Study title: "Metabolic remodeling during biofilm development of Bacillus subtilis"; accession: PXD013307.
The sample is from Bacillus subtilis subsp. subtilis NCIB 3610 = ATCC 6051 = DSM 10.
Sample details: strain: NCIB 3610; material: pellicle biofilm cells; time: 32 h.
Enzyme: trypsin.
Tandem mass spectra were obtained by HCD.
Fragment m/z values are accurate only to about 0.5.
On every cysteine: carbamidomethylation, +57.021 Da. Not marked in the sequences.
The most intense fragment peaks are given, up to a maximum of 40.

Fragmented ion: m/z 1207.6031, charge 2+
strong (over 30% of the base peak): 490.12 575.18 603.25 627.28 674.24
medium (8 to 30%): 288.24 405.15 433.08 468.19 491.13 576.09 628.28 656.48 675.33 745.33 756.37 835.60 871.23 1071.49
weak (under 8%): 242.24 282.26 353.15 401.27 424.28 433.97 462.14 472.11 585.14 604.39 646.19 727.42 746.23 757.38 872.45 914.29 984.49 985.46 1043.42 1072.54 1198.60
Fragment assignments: 288.24 = y2; 401.27 = y3; 627.28 = y5; 756.37 = y6; 984.49 = y8; 1071.49 = y9; 835.60 = y15(2+); 433.08 = b4; 490.12 = b5; 603.25 = b6; 674.24 = b7; 745.33 = b8; 472.11 = b5-18; 585.14 = b6-18; 727.42 = b8-18; 405.15 = a4; 462.14 = a5; 575.18 = a6; 646.19 = a7; 871.23 = y16(2+) or y7; 1198.60 = precursor-18(2+); 433.97 = b4+i; 491.13 = b5+i; 604.39 = b6+i; 628.28 = y5+i; 675.33 = b7+i; 746.23 = b8+i; 757.38 = y6+i; 985.46 = y8+i; 1072.54 = y9+i
Shortlist:
* [Gln->pyro-Glu]-QTGYGIAAPALADMSLDEPEIIR, 0.99
Modified residues: cyclisation to pyroglutamate on the N-terminus; Chemical formula: C106H168N26O36S; Theoretical neutral mass: 2413.1835 Da; Precursor mass error: +3.4 ppm; Cleavages seen: 11 of 22; Organism: Bacillus subtilis; Precursor neutral mass: 2413.192 Da